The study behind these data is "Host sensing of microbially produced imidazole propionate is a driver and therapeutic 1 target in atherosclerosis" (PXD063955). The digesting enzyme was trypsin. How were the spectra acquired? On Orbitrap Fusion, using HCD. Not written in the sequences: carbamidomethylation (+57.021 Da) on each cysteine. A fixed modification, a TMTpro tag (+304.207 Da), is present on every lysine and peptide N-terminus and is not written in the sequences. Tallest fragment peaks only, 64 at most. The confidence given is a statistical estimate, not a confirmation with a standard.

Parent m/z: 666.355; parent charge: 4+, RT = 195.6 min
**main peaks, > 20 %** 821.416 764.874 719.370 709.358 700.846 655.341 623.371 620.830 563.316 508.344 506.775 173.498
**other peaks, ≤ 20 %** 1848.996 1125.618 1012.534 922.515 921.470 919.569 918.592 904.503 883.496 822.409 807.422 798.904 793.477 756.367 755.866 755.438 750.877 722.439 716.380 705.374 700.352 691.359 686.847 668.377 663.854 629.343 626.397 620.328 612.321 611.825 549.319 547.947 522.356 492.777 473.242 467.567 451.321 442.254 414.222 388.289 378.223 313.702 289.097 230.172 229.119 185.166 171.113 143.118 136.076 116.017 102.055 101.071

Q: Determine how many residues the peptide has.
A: 18 residues long.

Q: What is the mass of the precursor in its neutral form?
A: 2661.391 Da. Working: subtract the proton mass 1.00728 from the m/z, then multiply by 4.

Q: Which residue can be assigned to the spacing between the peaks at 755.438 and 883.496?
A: A gap of 128.058 fits glutamine (Q), residue mass 128.059.

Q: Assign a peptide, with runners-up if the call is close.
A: ALHEQEIDCQLVEAVDGK (prob. 99%)

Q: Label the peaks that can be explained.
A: 620.830 = b8 2+; 764.874 = b10 2+; 623.371 = y3; 506.775 = b6 2+; 508.344 = y2; 563.316 = b7 2+; 700.846 = b9 2+; 821.416 = b11 2+; 722.439 = y4; 451.321 = y1; 442.254 = b5 2+; 229.119 = internal ID; 922.515 = y6; 1125.618 = b7; 793.477 = y5; 378.223 = b4 2+; 102.055 = imm(E); 755.438 = b4; 101.071 = imm(Q); 883.496 = b5; 1012.534 = b6; 626.397 = b3; 612.321 = b8-NH3 2+; 143.118 = internal AV-CO; 313.702 = b3 2+; 289.097 = internal CQ; 756.367 = b10-NH3 2+; 755.866 = b10-H2O 2+; 611.825 = b8-H2O 2+; 904.503 = y6-H2O; 171.113 = internal AV

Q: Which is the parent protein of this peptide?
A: Procollagen galactosyltransferase 1 (Colgalt1, Q8K297), residues 356 to 373.